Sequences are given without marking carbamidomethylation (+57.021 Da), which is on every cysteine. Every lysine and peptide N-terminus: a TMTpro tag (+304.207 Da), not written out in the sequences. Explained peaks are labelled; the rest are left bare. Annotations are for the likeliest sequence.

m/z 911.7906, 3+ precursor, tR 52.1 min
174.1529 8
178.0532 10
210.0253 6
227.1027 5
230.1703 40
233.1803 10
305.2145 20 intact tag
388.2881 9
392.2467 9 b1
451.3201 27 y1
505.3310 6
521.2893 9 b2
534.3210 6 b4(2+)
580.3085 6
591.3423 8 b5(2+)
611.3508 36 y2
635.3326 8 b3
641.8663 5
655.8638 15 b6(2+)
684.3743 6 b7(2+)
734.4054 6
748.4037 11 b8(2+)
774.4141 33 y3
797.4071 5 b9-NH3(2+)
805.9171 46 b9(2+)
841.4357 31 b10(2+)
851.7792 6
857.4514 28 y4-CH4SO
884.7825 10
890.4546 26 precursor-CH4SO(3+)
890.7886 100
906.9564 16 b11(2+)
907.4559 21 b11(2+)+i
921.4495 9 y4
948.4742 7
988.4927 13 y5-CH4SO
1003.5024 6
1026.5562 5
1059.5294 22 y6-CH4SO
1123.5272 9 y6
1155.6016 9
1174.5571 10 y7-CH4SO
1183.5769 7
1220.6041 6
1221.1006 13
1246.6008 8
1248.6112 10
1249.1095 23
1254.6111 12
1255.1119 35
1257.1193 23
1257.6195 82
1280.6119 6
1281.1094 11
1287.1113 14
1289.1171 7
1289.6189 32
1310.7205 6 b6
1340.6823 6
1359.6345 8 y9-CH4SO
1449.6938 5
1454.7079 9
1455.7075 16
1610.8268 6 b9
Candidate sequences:
1. SENKNEGQDAMM[Oxidation]YCK (99%)
Mods: oxidation on M12
Calculated mass: 2732.3390 Da
Error: +4.0 ppm
Intensity explained: 43%
Backbone bonds with an ion: 14 of 14
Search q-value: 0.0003
Source protein: Neuroplastin (Nptn, P97300)
Taxon: Mus musculus
Order not shown by the fragments: none

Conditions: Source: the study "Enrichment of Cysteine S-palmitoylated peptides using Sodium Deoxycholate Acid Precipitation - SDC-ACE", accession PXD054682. Species in the dataset: Acyrthosiphon pisum and Mus musculus. Experimental condition: material: tissue membrane protein fraction (pooled TMT mix of six tissues); tmt channels: kidney, heart, brain, liver, brown adipose tissue, white adipose tissue (2 replicates each), tissue mixture; extract: SDC-ACE enriched de-palmitoylated peptides; method: TMTpro labelling, high pH RP fractionation, Orbitrap Exploris 480, HCD; fraction: high pH fraction 05. Digestion enzyme: trypsin. Fragmented using HCD.